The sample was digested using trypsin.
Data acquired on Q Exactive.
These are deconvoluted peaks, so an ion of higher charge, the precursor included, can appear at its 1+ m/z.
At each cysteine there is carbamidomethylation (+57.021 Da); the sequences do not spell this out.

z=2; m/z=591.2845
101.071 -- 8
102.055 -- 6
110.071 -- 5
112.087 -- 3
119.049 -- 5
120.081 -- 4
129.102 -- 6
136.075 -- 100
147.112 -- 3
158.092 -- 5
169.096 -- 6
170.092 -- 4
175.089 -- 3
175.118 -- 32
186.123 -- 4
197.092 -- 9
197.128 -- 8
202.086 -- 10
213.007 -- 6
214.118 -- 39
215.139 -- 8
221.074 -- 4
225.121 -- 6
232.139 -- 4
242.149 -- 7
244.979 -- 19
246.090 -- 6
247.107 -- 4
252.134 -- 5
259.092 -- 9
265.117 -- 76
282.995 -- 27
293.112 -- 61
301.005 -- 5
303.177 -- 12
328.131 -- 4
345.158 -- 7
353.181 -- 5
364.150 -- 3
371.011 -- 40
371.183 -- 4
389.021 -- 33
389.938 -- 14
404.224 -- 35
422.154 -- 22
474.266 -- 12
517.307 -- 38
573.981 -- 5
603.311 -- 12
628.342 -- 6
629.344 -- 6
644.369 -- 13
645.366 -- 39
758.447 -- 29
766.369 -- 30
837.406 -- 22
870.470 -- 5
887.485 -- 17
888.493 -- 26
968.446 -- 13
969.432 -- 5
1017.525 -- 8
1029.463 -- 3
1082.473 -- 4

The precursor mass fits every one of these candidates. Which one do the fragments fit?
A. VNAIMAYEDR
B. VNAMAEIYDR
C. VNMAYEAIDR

Answer: C
Count of matched b and y ions: 4 for A, 5 for B and 8 for C.

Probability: 0.99
Interpreted peaks: {"imm. E": 102.06, "imm. R-NH3": 112.09, "imm. Y": 136.08, "y1-NH3+": 158.09, "y1+": 175.12, "a2+": 186.12, "b2-NH3+": 197.09, "b2+": 214.12, "b3-NH3+": 328.13, "b3+": 345.16, "int AYE": 364.15, "y4+": 474.27, "y5+": 603.31, "y6+": 766.37, "y7+": 837.41, "y8+": 968.45}